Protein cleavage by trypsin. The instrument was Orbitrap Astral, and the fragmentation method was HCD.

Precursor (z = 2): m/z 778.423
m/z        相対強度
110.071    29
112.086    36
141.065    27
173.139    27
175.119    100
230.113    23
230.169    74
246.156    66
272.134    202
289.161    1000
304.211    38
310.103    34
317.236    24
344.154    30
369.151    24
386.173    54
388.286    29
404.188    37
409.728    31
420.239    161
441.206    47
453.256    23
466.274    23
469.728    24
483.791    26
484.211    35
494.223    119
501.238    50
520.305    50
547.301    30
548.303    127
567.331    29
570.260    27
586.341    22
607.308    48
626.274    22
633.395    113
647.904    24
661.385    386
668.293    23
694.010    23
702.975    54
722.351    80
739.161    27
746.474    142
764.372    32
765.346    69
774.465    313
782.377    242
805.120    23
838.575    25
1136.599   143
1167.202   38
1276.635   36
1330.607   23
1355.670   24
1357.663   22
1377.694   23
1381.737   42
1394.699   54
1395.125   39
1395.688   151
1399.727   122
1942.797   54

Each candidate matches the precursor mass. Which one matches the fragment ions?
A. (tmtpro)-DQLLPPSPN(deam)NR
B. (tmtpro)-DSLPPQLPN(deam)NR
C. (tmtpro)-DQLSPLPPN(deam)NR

(tmtpro)-DQLLPPSPN(deam)NR (A). b and y ions matched: 11 for A, 7 for B and 9 for C.

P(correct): 99%
Peak identities: 175.119 = y1, 289.161 = y2, 404.188 = y3, 501.238 = y4, 782.377 = y7, 1136.599 = y10, 420.239 = b1, 548.303 = b2, 661.385 = b3, 774.465 = b4, 1381.737 = b10, 272.134 = y2-17, 484.211 = y4-17, 570.260 = y5-18, 668.293 = y6-17, 764.372 = y7-18, 765.346 = y7-17, 520.305 = a2, 633.395 = a3, 746.474 = a4, 494.223 = int PPSPN(deam), 112.086 = immonium R-17